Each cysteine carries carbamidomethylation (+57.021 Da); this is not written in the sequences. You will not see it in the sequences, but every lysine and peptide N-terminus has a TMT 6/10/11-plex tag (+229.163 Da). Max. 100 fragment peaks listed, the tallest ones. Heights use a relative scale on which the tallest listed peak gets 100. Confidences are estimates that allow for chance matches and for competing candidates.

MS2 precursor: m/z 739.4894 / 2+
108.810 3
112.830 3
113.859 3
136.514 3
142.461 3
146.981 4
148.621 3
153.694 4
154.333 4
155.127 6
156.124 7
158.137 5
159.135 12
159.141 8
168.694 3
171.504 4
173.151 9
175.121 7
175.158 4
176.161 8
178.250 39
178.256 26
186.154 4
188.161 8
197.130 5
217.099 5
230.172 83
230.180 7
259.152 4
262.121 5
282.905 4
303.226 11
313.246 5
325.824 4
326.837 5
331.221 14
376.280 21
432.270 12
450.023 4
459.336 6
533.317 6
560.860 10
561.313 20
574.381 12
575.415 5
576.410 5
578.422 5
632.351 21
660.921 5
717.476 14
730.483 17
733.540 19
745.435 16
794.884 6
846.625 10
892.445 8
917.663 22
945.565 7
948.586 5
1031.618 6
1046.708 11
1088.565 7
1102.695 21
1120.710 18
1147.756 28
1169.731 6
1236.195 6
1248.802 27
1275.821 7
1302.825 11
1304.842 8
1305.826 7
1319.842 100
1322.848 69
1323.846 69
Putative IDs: {"TTEALKK": "very strong"}
Calculated monoisotopic mass: 1476.9484 Da
Error: +10.7 ppm
Cleavages seen: 6 of 6
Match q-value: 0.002
Organism: Desulfitobacterium hafniense
Precursor neutral mass: 1476.964 Da
Ions assigned:
* 230.172 = cleaved tag
* 303.226 = a(1)
* 331.221 = b(1)
* 376.280 = y(1)
* 432.270 = b(2)
* 459.336 = y(4)(2+)
* 533.317 = a(3)
* 561.313 = b(3)
* 574.381 = y(6)(2+)
* 632.351 = b(4)
* 730.483 = p-H2O(2+)
* 733.540 = y(2)
* 745.435 = b(5)
* 846.625 = y(3)
* 917.663 = y(4)
* 1046.708 = y(5)
* 1102.695 = b(6)
* 1147.756 = y(6)

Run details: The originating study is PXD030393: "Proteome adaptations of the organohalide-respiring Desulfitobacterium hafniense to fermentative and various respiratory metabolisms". Organism of origin: Desulfitobacterium hafniense DCB-2. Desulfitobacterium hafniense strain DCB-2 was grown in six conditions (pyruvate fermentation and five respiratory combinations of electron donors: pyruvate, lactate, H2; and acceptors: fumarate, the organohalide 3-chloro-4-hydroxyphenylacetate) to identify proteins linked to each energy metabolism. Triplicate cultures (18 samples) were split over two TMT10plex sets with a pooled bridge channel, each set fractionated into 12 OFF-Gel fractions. The sample: strain: DCB-2; material: cells; extract: OFF-Gel peptide fraction; fraction: 11. The digest was prepared with trypsin. Spectra were recorded on Orbitrap Fusion Lumos using HCD fragmentation.